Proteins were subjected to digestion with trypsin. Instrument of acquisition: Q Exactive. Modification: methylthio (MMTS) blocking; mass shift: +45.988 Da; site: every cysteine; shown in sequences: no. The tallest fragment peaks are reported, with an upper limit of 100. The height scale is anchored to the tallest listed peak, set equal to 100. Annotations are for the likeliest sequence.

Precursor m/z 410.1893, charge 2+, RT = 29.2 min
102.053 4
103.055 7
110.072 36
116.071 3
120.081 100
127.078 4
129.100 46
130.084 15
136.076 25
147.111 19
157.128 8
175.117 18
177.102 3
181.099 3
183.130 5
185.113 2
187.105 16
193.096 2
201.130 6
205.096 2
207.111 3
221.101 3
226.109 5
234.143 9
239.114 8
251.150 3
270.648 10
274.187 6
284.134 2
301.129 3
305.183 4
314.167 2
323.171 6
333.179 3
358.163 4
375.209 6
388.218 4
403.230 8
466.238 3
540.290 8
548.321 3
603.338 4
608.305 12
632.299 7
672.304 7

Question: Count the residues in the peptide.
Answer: Residue count: 7.

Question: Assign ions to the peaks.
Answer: 147.111 = y1 +K | 234.143 = y2 +S | 305.183 = y3 +A | 672.304 = y6 +GYM[Oxidation] | 205.096 = b2 +FG | 129.100 = y1-H2O | 130.084 = y1-NH3 | 388.218 = y4-CH4SO | 608.305 = y6-CH4SO | 177.102 = a2 | 120.081 = immonium F | 136.076 = immonium Y

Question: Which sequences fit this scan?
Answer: FGYM[Oxidation]ASK [0.98]

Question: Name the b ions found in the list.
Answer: b2.